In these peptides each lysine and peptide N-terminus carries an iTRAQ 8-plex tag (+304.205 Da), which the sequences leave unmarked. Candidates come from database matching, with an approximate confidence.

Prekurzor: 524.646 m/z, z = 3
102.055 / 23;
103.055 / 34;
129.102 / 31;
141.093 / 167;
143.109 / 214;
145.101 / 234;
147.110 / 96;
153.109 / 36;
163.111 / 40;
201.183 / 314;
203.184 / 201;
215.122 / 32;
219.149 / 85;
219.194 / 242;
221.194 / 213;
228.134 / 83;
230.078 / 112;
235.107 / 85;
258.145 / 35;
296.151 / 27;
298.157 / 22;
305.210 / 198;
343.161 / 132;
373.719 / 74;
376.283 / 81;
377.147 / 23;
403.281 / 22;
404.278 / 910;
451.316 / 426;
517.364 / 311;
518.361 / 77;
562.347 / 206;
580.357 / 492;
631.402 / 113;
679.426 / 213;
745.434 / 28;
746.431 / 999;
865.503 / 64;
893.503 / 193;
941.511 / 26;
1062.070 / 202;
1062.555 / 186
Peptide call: VINDFVEK (0.99)
Molecular formula: C58[13C]14H118N16[15N]2O20
Monoisotopic mass: 1570.9180 Da
Matched intensity: 63%
Backbone bonds with an ion: 7 of 7
Fragment assignments:
746.43: b4
404.28: b1
580.36: y2
451.32: y1
517.36: b2
679.43: y3
562.35: y2-H2O
305.21: intact tag
893.50: b5
343.16: internal IND
631.40: b3
230.08: internal ND
228.13: internal IN
376.28: a1
865.50: a5
941.51: y5
102.06: E immonium

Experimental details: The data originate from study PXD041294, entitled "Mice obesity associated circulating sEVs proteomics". Plasma/serum diluted in PBS, differential centrifugation, ultracentrifugation at 160,000 x g with 0.22 µm filtration to isolate sEVs; trypsin digestion, iTRAQ 8-plex labelling, two-dimensional LC, Q Exactive Orbitrap DDA top 20. Sample details: organism: Mus musculus; strain: C57BL/6; material: circulating small extracellular vesicles from blood; extract: ultracentrifugation-purified small extracellular vesicles, tryptic peptides; diet: control diet and high fat diet samples mixed (iTRAQ). The proteins underwent trypsin digestion. The spectra were recorded on Q Exactive.